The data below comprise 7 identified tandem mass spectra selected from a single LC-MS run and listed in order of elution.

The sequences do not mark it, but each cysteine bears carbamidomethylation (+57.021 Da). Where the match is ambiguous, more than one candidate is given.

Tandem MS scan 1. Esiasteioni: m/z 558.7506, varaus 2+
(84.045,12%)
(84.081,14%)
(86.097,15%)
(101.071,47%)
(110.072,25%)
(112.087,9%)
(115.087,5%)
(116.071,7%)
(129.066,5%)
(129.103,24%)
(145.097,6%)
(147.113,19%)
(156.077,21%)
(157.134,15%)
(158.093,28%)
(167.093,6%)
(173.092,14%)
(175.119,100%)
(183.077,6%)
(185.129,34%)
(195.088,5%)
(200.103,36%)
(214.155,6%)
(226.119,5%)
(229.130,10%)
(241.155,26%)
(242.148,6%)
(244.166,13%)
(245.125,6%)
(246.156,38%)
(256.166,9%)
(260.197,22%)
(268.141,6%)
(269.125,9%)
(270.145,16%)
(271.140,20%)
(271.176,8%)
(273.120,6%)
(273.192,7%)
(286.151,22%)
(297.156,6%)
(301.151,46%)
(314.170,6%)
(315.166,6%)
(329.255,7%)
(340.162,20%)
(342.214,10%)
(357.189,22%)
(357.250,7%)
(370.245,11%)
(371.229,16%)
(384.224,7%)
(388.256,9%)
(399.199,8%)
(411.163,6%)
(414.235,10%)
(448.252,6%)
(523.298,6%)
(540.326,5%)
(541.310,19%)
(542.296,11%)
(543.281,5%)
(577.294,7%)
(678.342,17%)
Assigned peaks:
* 175.119 = y1
* 448.252 = y4
* 577.294 = y5
* 678.342 = y6
* 158.093 = y1-NH3
* 245.125 = y2-NH3
* 399.199 = y7-H2O++
* 84.045 = immonium E-H2O
* 110.072 = immonium H
* 112.087 = immonium R-NH3
Rank 1: DEGHTEVSSR
Confidence: strong, 90%
Calculated mass: 1115.4843 Da; Bonds covered: 4 of 9

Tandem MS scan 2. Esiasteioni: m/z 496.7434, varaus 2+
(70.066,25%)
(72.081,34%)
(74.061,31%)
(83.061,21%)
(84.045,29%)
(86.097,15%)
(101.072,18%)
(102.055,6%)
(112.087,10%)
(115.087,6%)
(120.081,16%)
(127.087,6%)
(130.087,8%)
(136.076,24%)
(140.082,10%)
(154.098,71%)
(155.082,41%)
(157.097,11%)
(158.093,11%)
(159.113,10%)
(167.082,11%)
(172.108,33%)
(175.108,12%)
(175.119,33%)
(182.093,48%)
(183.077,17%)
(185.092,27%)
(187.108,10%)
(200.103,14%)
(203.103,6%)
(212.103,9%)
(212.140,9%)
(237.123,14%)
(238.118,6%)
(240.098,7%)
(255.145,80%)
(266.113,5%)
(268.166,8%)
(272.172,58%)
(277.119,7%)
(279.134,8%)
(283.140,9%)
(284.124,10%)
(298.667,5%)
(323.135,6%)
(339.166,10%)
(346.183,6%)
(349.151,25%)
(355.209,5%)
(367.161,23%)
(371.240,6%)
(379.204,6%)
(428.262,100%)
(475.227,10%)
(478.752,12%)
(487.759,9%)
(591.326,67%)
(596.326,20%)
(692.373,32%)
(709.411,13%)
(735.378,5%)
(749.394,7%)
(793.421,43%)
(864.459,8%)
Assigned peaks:
* 175.119 = y1
* 346.183 = y3
* 475.227 = y4
* 238.118 = y4++
* 735.378 = y6
* 158.093 = y1-NH3
* 240.098 = b2-H2O
* 101.072 = a1
* 84.045 = immonium E-H2O
* 86.097 = immonium L/I
* 102.055 = immonium E
* 112.087 = immonium R-NH3
* 120.081 = immonium F
Rank 1: QEFIENGR
Confidence: strong, 90%
Calculated mass: 991.4723 Da; Bonds covered: 4 of 7
Likely also present: QATTYGVPR/2 at m/z 496.76, with b2 200.103, y2 272.172, y3 371.240, y4 428.262, y5 591.326, y6 692.373, y7 793.421, y8 864.459

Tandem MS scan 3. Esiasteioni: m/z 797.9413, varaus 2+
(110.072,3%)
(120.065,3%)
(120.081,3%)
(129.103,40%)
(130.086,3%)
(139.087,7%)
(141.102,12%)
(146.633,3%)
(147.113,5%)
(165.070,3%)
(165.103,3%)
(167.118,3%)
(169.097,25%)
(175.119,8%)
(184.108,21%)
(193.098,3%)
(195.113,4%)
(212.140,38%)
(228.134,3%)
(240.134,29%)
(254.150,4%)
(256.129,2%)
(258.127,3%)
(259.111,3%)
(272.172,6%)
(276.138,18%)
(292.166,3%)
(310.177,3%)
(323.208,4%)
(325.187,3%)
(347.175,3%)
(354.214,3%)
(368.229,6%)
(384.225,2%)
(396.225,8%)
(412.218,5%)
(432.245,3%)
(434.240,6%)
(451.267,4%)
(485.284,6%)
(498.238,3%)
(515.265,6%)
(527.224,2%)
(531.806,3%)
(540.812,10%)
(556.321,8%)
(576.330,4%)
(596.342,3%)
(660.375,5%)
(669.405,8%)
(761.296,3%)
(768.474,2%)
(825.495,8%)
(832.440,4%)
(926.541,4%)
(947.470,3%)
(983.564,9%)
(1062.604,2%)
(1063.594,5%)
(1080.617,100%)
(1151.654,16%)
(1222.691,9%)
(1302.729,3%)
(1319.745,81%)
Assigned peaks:
* 175.119 = y1
* 485.284 = y5
* 556.321 = y6
* 669.405 = y7
* 768.474 = y8
* 825.495 = y9
* 926.541 = y10
* 983.564 = y11
* 1080.617 = y12
* 540.812 = y12++
* 1151.654 = y13
* 576.330 = y13++
* 1222.691 = y14
* 1319.745 = y15
* 660.375 = y15++
* 276.138 = b2
* 515.265 = b5
* 354.214 = y3-NH3
* 1062.604 = y12-H2O
* 1063.594 = y12-NH3
* 531.806 = y12-H2O++
* 1302.729 = y15-NH3
* 212.140 = b2-CH4SO
* 258.127 = b2-H2O
* 259.111 = b2-NH3
* 451.267 = b5-CH4SO
* 498.238 = b5-NH3
* 141.102 = internal PA-CO
* 169.097 = internal PA
* 240.134 = internal PAA
* 254.150 = internal GPV
* 256.129 = internal PGT
* 368.229 = internal KPAA
* 412.218 = internal PGTGV
Rank 1: M(+15.99)KPAAPGTGVIAGGPVR
Confidence: very strong, 99%
Calculated mass: 1593.8661 Da; Bonds covered: 12 of 16

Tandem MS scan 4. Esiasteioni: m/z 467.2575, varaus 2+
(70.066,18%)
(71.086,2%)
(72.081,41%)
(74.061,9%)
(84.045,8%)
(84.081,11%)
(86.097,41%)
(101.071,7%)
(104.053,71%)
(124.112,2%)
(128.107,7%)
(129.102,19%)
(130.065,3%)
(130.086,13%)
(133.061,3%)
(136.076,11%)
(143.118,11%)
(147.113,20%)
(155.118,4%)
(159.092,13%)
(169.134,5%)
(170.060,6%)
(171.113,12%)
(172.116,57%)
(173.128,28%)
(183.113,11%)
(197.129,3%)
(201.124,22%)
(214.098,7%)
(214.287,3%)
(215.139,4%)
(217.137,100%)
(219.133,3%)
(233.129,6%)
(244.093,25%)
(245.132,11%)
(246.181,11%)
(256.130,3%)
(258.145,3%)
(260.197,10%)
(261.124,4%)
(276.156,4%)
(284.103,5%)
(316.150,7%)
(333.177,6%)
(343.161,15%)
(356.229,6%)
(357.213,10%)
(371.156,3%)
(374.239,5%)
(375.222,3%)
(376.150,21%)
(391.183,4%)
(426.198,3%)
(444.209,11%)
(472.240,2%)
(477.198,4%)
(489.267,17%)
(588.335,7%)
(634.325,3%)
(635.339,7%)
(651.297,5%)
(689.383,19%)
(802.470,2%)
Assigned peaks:
* 147.113 = y1
* 246.181 = y2
* 374.239 = y3
* 489.267 = y4
* 588.335 = y5
* 689.383 = y6
* 802.470 = y7
* 245.132 = b2
* 129.102 = y1-H2O
* 130.086 = y1-NH3
* 356.229 = y3-H2O
* 357.213 = y3-NH3
* 472.240 = y4-NH3
* 217.137 = a2
* 173.128 = internal TV-CO
* 183.113 = internal TV-H2O
* 197.129 = internal LT-H2O
* 201.124 = internal TV
* 215.139 = internal LT
* 244.093 = internal DQ
* 316.150 = internal TVD
* 343.161 = internal VDQ
* 444.209 = internal TVDQ
* 72.081 = immonium V
* 74.061 = immonium T
* 84.045 = immonium Q-NH3
* 84.081 = immonium K-NH3
* 86.097 = immonium L/I
* 101.071 = immonium Q
* 104.053 = immonium M
Rank 1: MLTVDQVK
Confidence: very strong, 99%
Calculated mass: 932.5001 Da; Bonds covered: 7 of 7

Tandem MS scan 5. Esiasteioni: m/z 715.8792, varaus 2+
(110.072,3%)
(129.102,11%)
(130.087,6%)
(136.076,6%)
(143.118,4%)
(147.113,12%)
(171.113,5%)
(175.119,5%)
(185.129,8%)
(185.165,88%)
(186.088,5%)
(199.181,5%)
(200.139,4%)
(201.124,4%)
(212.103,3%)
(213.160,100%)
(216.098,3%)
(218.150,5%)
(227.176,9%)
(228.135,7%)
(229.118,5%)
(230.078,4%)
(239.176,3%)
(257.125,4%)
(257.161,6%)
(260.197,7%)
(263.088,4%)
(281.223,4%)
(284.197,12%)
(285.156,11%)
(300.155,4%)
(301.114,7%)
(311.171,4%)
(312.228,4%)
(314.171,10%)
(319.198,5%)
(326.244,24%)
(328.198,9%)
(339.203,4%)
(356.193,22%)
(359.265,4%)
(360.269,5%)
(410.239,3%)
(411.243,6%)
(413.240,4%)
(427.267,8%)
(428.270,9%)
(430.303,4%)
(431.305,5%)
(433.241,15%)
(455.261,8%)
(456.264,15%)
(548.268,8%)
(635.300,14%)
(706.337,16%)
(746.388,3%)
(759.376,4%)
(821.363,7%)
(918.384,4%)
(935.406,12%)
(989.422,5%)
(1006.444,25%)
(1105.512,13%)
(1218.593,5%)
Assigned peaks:
* 147.113 = y1
* 218.150 = y2
* 319.198 = y3
* 433.241 = y4
* 548.268 = y5
* 635.300 = y6
* 706.337 = y7
* 821.363 = y8
* 935.406 = y9
* 1006.444 = y10
* 1105.512 = y11
* 1218.593 = y12
* 213.160 = b2
* 326.244 = b3
* 129.102 = y1-H2O
* 130.087 = y1-NH3
* 200.139 = y2-H2O
* 201.124 = y2-NH3
* 918.384 = y9-NH3
* 989.422 = y10-NH3
* 185.165 = a2
* 143.118 = internal VA-CO
* 171.113 = internal VA
* 186.088 = internal AN
* 216.098 = internal NT
* 230.078 = internal ND
* 284.197 = internal IVA
* 285.156 = internal VAN
* 301.114 = internal AND
* 312.228 = internal VIV
Rank 1: LVIVANDASDNTAK
Confidence: very strong, 99%
Calculated mass: 1429.7413 Da; Bonds covered: 12 of 13

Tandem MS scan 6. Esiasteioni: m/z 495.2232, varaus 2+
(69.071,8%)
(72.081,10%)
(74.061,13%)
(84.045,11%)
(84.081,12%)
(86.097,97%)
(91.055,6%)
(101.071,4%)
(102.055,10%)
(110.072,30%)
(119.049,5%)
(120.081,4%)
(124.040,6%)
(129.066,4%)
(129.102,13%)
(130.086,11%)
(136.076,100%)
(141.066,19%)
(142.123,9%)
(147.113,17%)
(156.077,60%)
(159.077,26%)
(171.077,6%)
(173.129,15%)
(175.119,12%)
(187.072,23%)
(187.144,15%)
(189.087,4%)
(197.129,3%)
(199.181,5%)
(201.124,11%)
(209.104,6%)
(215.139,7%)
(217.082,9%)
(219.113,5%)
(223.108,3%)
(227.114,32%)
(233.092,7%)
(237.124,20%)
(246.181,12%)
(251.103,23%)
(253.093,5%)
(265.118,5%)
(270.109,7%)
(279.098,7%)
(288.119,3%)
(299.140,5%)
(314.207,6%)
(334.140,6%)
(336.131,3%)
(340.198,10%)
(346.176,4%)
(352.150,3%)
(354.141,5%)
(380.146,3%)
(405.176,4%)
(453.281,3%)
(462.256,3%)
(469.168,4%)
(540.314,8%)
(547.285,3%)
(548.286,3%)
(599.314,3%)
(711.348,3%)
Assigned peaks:
* 175.119 = y1
* 548.286 = y4
* 711.348 = y5
* 279.098 = b2
* 405.176 = y6-NH3++
* 251.103 = a2
* 84.045 = immonium E-H2O
* 86.097 = immonium L/I
* 102.055 = immonium E
* 136.076 = immonium Y
Rank 1: YDYMIER
Confidence: strong, 90%
Calculated mass: 988.4324 Da; Bonds covered: 3 of 6

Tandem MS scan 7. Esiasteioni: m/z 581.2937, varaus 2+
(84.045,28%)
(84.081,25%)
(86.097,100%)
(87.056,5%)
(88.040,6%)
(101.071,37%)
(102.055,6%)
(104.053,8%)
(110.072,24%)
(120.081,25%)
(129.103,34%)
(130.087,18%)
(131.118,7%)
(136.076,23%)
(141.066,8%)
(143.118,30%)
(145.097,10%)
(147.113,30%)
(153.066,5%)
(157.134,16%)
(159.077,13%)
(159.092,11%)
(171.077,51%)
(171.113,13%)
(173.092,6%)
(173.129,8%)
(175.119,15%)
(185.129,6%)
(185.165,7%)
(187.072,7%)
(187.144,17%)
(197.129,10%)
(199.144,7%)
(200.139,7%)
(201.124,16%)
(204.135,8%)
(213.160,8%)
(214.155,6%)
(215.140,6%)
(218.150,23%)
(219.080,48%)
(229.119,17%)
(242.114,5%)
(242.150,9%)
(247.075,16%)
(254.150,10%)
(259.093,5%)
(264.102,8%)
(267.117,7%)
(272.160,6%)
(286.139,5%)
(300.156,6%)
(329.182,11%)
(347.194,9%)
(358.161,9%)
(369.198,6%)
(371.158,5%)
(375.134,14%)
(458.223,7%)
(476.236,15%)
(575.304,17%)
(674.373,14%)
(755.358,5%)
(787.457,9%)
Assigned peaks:
* 147.113 = y1
* 218.150 = y2
* 347.194 = y3
* 476.236 = y4
* 575.304 = y5
* 674.373 = y6
* 787.457 = y7
* 247.075 = b2
* 375.134 = b3
* 129.103 = y1-H2O
* 130.087 = y1-NH3
* 200.139 = y2-H2O
* 201.124 = y2-NH3
* 329.182 = y3-H2O
* 458.223 = y4-H2O
* 88.040 = a1
* 219.080 = a2
* 358.161 = internal VEE
* 84.045 = immonium E-H2O
* 84.081 = immonium K-NH3
* 86.097 = immonium L/I
* 101.071 = immonium Q
* 102.055 = immonium E
* 104.053 = immonium M
Rank 1: DMQLVVEEAK
Confidence: very strong, 99%
Calculated mass: 1160.5747 Da; Bonds covered: 8 of 9

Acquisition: The sample was sourced from Staphylococcus aureus. Recorded for this sample: strain: SA191REV (sequence type 239); material: cells; medium: LB. Proteins were subjected to digestion with trypsin. Source instrument: Q Exactive HF.